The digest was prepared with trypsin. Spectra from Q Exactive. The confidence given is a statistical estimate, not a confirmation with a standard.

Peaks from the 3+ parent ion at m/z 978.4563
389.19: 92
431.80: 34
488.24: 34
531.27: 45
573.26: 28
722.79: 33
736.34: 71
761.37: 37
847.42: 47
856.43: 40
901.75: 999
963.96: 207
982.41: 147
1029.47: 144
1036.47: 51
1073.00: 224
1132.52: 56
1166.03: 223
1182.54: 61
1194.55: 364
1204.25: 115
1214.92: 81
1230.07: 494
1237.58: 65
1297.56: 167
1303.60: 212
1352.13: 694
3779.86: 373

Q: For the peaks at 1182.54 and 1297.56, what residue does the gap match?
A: Difference 115.02, in line with aspartate (D) (residue mass 115.03).

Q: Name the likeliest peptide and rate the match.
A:
#1 MVPFAGWSMPIQYKDSIMDSTVNC[Carbamidomethyl]R: 99%

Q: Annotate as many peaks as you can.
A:
736.34 → y6+
901.75 → y23+++
963.96 → y16++
982.41 → y8+
1029.47 → y17++
1073.00 → y18++
1166.03 → y19++
1182.54 → y10+
1194.55 → y20++
1230.07 → y21++
1297.56 → y11+
1303.60 → y22++
1352.13 → y23++